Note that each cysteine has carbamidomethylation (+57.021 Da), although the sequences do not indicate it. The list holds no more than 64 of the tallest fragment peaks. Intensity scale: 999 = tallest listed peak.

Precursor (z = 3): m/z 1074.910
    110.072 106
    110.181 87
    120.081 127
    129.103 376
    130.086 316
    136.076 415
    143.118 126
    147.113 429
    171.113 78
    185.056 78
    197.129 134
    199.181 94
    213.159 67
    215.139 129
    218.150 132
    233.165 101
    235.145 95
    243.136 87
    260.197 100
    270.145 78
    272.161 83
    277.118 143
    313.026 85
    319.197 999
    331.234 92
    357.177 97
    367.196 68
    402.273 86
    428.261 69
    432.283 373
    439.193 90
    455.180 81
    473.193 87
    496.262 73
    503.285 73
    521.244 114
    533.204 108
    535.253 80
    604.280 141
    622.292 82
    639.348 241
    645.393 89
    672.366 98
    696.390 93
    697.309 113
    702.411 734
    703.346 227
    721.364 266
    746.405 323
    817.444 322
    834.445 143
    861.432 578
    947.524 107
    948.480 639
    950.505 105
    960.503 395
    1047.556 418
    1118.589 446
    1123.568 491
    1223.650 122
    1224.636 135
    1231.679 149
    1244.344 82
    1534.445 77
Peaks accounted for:
m/z 147.113: y1
m/z 218.150: y2
m/z 319.197: y3
m/z 432.283: y4
m/z 645.393: y6
m/z 702.411: y7
m/z 817.444: y8
m/z 948.480: y9
m/z 1047.556: y10
m/z 1118.589: y11
m/z 1231.679: y12
m/z 129.103: y1-H2O
m/z 130.086: y1-NH3
m/z 143.118: AV-CO internal
m/z 171.113: AV internal
m/z 197.129: VP internal
m/z 213.159: VL internal
m/z 215.139: TL internal
m/z 272.161: ATV internal
m/z 277.118: FE internal
m/z 503.285: LLFE internal
m/z 521.244: PSHQA internal
m/z 622.292: PSHQAT internal
m/z 110.072: imm H
m/z 120.081: imm F
Best hit: VVPSHQATVLLFEPSN[Deamidated]GTLLAVMDGNVITAK 0.60; or VVPSHQ[Deamidated]ATVLLFEPSNGTLLAVMDGNVITAK 0.15; or VVPSHQATVLLFEPSNGTLLAVMDGNVITAK selected as M+1 0.15
Taxon: Homo sapiens
Neutral mass: 3221.708 Da

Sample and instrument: Organism(s): Homo sapiens. Frag. method: HCD.